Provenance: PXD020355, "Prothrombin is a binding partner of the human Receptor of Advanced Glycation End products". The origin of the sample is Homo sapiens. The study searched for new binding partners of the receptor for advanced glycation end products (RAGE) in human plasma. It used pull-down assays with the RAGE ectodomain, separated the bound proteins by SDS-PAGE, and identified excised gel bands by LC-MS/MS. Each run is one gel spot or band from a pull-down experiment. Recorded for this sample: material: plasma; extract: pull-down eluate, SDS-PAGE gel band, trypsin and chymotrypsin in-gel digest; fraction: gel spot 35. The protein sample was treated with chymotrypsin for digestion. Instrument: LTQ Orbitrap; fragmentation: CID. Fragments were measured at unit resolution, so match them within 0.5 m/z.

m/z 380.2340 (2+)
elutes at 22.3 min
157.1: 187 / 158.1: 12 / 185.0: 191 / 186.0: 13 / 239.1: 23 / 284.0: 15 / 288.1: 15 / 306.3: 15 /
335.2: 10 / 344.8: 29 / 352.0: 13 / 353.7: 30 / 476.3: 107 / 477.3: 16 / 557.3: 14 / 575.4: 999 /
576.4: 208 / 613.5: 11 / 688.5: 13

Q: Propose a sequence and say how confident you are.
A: {"ALVDTLK": "85%"}

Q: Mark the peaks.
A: 157.1 = a2 | 185.0 = b2 | 239.1 = y4^2 | 344.8 = y6^2 | 476.3 = y4 | 477.3 = y4 M+1 | 575.4 = y5 | 576.4 = y5 M+1